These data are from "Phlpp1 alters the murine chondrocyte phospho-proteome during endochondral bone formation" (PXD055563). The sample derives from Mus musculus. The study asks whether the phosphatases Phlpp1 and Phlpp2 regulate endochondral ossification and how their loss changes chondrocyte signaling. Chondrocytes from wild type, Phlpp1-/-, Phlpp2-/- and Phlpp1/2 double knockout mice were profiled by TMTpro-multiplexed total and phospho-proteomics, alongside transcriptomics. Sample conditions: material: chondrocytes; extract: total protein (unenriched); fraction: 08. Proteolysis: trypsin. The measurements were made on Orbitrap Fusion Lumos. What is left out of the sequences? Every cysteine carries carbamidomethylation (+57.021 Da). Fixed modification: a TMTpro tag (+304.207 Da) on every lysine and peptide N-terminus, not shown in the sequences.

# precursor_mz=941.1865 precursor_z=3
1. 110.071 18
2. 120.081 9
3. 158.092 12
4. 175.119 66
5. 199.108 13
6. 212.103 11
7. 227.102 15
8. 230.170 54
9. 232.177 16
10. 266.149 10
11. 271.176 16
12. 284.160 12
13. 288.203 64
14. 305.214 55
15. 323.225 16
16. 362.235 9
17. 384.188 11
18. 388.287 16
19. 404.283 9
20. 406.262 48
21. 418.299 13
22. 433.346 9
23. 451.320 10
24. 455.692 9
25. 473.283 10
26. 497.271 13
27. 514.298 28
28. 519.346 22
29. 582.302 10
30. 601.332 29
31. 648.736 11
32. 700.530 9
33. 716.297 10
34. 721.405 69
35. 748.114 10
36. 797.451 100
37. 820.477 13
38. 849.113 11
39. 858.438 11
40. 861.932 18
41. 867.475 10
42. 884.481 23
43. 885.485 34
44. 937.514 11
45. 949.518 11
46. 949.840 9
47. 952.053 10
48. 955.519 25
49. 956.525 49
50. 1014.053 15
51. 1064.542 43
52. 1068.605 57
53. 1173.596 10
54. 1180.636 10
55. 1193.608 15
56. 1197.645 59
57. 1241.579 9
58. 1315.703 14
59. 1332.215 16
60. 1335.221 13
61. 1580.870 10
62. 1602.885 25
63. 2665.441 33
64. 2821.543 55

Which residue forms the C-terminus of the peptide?
Arginine, R.

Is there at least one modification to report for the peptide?
No, there is none to report.

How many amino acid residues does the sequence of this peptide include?
Residues: 20.

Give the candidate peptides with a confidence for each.
TLSDVEDQKELASPVSPELR
Match probability: 99%

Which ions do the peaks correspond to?
175.119 = y1; 288.203 = y2; 514.298 = y4; 601.332 = y5; 797.451 = y7; 884.481 = y8; 955.519 = y9; 1068.605 = y10; 1197.645 = y11; 406.262 = b1; 519.346 = b2; 721.405 = b4; 820.477 = b5; 949.518 = b6; 1064.542 = b7; 158.092 = y1-NH3; 271.176 = y2-NH3; 497.271 = y4-NH3; 937.514 = y9-H2O; 1315.703 = b19-NH3^2; 2821.543 = p; 199.108 = PE-CO internal; 227.102 = PE internal; 266.149 = SPV-H2O internal; 284.160 = SPV internal; 305.214 = whole tag

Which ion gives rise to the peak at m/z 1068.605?
m/z 1068.605 is labelled y10, which refers to the last 10 residues (LASPVSPELR), charge 1+.

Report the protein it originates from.
E3 ubiquitin-protein ligase UBR4 (Ubr4, A2AN08), residues 166 to 185.

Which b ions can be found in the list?
b1, b2, b4, b5, b6 and b7.